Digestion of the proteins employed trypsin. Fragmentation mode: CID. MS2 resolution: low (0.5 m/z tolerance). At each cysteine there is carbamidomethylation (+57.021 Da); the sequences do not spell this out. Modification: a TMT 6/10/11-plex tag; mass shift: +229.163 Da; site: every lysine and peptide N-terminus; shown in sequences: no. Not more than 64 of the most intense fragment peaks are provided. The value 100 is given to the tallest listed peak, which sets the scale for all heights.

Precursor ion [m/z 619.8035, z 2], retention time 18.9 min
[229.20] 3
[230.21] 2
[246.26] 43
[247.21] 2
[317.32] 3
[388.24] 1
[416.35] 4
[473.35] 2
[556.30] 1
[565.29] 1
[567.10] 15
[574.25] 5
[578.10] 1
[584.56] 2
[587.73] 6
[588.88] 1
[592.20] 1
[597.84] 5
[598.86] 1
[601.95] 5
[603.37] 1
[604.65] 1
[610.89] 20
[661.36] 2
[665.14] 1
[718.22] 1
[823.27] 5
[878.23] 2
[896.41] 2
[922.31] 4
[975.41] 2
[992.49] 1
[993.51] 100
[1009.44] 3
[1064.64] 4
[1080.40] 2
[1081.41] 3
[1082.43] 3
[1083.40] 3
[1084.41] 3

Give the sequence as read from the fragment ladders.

Charge 2+ and m/z 619.8035 put the neutral mass of the precursor at 1237.592 Da.

y ladder from the C-terminus, baseline water + proton = 19.018:
y2 246.26: +227.24 = maybe A + R, or L/I + N, or Q + V; order not shown
y? 823.27: +577.01 = a gap, not read here
y? 922.31: +99.04 = V
The whole peptide (MH+) lies 316.29 above the last y ion, matching S with the terminal +229.16

Here is the b series, read from the N-terminus and starting from a proton (1.007):
b1 317.32: +316.31 = S with the terminal +229.16
b2 416.35: +99.03 = V
b3 473.35: +57.00 = G
b4 574.25: +100.90 = T
b5 661.36: +87.11 = S
b? 993.51: +332.15 = a gap, not read here
b? 1064.64: +71.13 = A
Remainder from the last b ion to MH+ minus water: 155.95 = R

These steps get as far as SVGTS[gap 332.15]AR, leaving the gaps open.

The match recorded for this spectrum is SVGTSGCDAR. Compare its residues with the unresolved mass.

332.15 Da is GC(+57.02)D, whose residues add up to 332.079.
Calculated mass 1237.592 Da; observed 1237.592 Da.

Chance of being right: 99%
Peak labels: y2-NH3 (229.20) | y2 (246.26) | b1 (317.32) | b2 (416.35) | b3 (473.35) | b4 (574.25) | p-H2O^2 (610.89) | b5 (661.36) | y8 (823.27) | y9 (922.31) | b8-H2O (975.41) | b8 (993.51) | b9 (1064.64)